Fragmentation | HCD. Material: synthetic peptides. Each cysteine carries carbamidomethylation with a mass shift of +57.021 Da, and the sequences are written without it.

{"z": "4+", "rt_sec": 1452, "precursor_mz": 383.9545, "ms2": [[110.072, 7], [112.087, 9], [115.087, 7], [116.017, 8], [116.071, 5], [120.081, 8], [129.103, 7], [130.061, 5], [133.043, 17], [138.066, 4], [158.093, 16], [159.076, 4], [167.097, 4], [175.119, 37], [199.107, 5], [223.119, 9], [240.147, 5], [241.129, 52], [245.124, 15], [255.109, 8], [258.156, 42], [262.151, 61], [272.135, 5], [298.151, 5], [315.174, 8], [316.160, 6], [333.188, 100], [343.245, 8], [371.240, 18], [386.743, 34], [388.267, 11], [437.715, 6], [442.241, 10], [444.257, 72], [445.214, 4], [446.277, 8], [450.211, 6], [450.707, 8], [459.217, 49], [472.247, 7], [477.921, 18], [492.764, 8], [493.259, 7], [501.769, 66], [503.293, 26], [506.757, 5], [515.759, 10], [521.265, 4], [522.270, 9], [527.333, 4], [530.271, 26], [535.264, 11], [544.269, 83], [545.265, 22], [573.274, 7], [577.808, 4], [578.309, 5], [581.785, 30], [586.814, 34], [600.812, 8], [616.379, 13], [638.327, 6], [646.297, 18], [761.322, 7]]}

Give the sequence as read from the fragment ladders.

For precursor m/z 383.9545 and charge 4+: neutral mass 1531.789 Da.

Start at 19.018 (water plus a proton) and follow the y series from the C-terminus:
y1 175.119: +156.101 = R
y2 262.151: +87.032 = S
y3 333.188: +71.037 = A
y4 446.277: +113.089 = L/I
y5 503.293: +57.016 = G
y6 616.379: +113.086 = L/I
Gap between the last y ion and the whole peptide (MH+): 916.42 = a stretch of undetermined residues

The b series goes from the N-terminus, and its starting value is a proton (1.007):
b2 258.156: +257.149 = possibly E + K, or R + T (order not shown)
b3 371.240: +113.084 = L/I
b5 646.297: +275.057 = possibly C(+57.02) + D (order not shown)
b6 761.322: +115.025 = D

b 761.322 plus y 616.379 differs from the neutral mass plus two protons by 156.10 = R

The steps fix <257.149>L<275.057>DRLGLASR, where a mass stands for residues that they leave open. Read L as L or I.

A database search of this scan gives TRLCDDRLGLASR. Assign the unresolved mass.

257.149 Da is TR, whose residues add up to 257.149.
275.057 Da is C(+57.02)D, whose residues add up to 275.058.
Its calculated mass is 1531.789 Da, and the precursor gives 1531.789.

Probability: 0.99
Fragment matches: y1 at 175.119, y2 at 262.151, y3 at 333.188, y3^2 at 167.097, y4 at 446.277, y5 at 503.293, y6 at 616.379, y7^2 at 386.743, y8^2 at 444.257, y9^2 at 501.769, y10^2 at 581.785, y11^2 at 638.327, y12^3 at 477.921, b2 at 258.156, b3 at 371.240, b5 at 646.297, b6 at 761.322, b7^2 at 459.217, b8^2 at 515.759, b9^2 at 544.269, b10^2 at 600.812, y1-NH3 at 158.093, y2-NH3 at 245.124, y3-H2O at 315.174, y3-NH3 at 316.160, y9-H2O^2 at 492.764, y9-NH3^2 at 493.259, y10-NH3^2 at 573.274, b2-H2O at 240.147, b2-NH3 at 241.129, b7-H2O^2 at 450.211, b7-NH3^2 at 450.707, b8-H2O^2 at 506.757, b9-H2O^2 at 535.264, a3 at 343.245, int AS at 159.076, int DR at 272.135, int DRLG at 442.241, immonium R-NH3 at 112.087, immonium C(cam) at 133.043